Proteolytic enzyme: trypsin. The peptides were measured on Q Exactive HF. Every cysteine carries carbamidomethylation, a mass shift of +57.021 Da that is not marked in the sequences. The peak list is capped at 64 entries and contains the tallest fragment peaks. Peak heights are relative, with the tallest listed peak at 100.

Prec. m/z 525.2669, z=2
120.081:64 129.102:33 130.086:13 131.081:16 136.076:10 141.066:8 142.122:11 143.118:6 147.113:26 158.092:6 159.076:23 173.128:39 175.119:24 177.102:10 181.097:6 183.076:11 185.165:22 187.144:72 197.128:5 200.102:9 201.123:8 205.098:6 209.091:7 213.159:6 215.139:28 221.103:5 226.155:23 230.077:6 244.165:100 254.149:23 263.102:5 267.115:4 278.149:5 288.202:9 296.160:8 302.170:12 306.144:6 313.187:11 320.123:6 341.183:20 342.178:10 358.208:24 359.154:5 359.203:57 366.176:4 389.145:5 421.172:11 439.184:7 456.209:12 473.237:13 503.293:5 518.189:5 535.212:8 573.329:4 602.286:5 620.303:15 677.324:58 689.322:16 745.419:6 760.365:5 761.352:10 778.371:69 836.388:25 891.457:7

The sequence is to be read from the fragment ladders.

For precursor m/z 525.2669 and charge 2+: neutral mass 1048.519 Da.

y-ion series, C-terminus onward, starting at 19.018 (water plus a proton):
y1 147.113: +128.095 = K
y2 244.165: +97.052 = P
y3 358.208: +114.043 = N
y4 473.237: +115.029 = D
y5 620.303: +147.066 = F
y6 677.324: +57.021 = G
y7 778.371: +101.047 = T
y8 891.457: +113.086 = L/I
Gap from the last y ion to MH+: 158.07 = a gap that may be A + S, or G + T (this step gives no order)

These singly charged ions give only part of the sequence: [158.07 Da]LTGFDNPK. Leu and Ile weigh the same, so both are written L.

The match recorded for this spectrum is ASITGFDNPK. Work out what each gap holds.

AS weighs 158.069, for the gap of 158.07.
Peptide mass: 1048.519 Da (calculated).

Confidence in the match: secure, 99%
Annotation: 120.081 is imm F, 129.102 is y1-H2O, 130.086 is y1-NH3, 131.081 is a2, 141.066 is b2-H2O, 147.113 is y1, 159.076 is b2, 173.128 is int. SI-CO, 177.102 is int. GF-CO, 187.144 is int. IT-CO, 197.128 is int. IT-H2O, 201.123 is int. SI, 205.098 is int. GF, 215.139 is int. IT, 226.155 is y2-H2O, 230.077 is int. DN, 244.165 is y2, 254.149 is b3-H2O, 263.102 is int. FD, 302.170 is int. SIT, 306.144 is int. TGF, 320.123 is int. GFD, 341.183 is y3-NH3, 358.208 is y3, 421.172 is int. TGFD, 456.209 is y4-NH3, 473.237 is y4, 602.286 is y5-H2O, 620.303 is y5, 677.324 is y6, 760.365 is y7-H2O, 761.352 is y7-NH3, 778.371 is y7, 891.457 is y8